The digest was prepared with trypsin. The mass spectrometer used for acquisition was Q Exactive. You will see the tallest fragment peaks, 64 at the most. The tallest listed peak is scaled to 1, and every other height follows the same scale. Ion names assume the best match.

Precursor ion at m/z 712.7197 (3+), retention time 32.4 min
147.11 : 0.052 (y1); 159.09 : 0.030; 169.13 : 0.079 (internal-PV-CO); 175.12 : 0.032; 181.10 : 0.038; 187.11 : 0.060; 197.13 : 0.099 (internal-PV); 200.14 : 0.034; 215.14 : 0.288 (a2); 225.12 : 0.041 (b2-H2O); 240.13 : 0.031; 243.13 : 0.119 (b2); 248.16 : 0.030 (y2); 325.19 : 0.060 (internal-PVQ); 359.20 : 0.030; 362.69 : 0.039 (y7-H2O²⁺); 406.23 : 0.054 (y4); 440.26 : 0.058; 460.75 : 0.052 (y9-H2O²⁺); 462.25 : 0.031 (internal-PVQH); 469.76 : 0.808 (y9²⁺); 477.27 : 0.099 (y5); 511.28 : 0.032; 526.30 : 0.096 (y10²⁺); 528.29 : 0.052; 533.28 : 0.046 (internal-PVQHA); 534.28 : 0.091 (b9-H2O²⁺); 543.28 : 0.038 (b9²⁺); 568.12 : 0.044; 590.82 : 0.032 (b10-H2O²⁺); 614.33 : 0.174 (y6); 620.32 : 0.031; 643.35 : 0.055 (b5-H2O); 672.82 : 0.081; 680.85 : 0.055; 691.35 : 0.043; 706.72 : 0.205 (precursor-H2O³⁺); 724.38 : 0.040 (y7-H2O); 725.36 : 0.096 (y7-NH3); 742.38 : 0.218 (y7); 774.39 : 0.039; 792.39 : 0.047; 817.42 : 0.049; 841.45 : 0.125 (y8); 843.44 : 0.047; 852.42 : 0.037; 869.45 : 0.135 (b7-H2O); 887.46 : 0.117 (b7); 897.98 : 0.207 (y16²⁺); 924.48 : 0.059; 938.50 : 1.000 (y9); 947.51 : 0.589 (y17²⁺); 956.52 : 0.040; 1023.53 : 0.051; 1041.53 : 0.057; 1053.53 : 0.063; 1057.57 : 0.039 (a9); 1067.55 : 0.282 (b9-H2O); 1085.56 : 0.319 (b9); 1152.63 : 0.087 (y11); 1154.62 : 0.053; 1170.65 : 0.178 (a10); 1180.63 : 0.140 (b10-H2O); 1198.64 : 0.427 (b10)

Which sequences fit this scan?
EIVYRPEPTLPVQHASATK
Confidence: 0.99

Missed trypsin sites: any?
No, none.

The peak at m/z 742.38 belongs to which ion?
The ion observed at m/z 742.38 is y7. It represents the last 7 residues (QHASATK), charge 1+.

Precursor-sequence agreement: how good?
By calculation the m/z is 712.7198, which means an error of -0.1 ppm.